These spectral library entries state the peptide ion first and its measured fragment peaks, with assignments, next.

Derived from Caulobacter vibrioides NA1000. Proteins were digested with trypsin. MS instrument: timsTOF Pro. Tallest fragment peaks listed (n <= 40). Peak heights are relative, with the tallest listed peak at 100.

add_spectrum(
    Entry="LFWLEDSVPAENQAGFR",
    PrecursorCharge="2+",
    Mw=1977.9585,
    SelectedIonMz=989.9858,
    mz=[261.16, 379.21, 429.21, 447.24, 450.25, 542.30, 544.24, 560.32, 576.27, 578.31, 598.31, 615.34, 645.84, 674.34, 688.36, 692.34, 694.35, 728.41, 786.41, 804.39, 821.39, 843.43, 857.45, 873.42, 877.41, 891.42, 910.10, 944.49, 962.50, 969.40, 972.48, 1088.54, 1089.54, 1175.58, 1290.61, 1419.66, 1532.73, 1717.81, 1961.96, 1978.04],
    intensity=[19, 31, 17, 93, 34, 16, 71, 45, 13, 13, 12, 18, 13, 17, 82, 50, 17, 41, 19, 57, 34, 24, 36, 33, 18, 74, 17, 35, 37, 15, 100, 18, 24, 29, 40, 35, 14, 55, 36, 23],
    label=["b2", "y3", "WLE internal", "b3", "y4", "", "WLED internal", "b4", "", "y5", "", "", "", "", "", "y6", "", "", "", "b6", "y7", "", "", "b7-H2O", "", "b7", "", "", "", "", "b8-H2O", "y10", "y10 isotope", "y11", "y12", "y13", "y14", "", "", ""]
)
Assignment confidence: secure, 99%